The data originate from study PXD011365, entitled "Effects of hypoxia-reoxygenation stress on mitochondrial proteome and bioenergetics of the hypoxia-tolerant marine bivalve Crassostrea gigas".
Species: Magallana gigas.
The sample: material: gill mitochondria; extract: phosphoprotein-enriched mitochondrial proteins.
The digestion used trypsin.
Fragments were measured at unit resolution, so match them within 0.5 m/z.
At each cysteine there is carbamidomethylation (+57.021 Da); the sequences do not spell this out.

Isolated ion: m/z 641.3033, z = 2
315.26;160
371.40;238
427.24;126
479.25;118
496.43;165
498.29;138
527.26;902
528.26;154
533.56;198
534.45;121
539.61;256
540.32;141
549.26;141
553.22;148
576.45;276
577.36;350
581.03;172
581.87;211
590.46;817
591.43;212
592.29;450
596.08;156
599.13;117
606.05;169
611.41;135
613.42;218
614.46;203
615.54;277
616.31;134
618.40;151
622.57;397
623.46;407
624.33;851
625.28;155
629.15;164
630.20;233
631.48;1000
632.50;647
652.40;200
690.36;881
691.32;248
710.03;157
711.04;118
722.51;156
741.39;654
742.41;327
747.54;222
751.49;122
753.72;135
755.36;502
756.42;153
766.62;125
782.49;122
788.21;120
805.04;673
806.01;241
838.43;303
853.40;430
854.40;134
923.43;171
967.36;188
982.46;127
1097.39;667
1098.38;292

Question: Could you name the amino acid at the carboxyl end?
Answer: K, lysine.

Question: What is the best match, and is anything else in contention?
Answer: AIDEYYPDPAK, probability 99%

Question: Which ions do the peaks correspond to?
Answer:
527.26 y(5)
690.36 y(6)
1097.39 y(9)
755.36 b(6)
592.29 b(5)
853.40 y(7)
1098.38 y(9) 13C
691.32 y(6) 13C
967.36 b(8)
315.26 y(3)
528.26 y(5) 13C
756.42 b(6) 13C
549.26 y(9)^2+
854.40 y(7) 13C
982.46 y(8)
427.24 y(7)^2+

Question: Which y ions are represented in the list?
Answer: y3, y5, y6, y7, y8 and y9.

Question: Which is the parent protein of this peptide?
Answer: Aldehyde dehydrogenase (A0A8W8NDN7), residues 267 to 277; the same sequence is also encoded elsewhere (other genes: 3).

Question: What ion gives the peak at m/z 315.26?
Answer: m/z 315.26 is labelled y(3), which refers to the last 3 residues (PAK), charge 1+.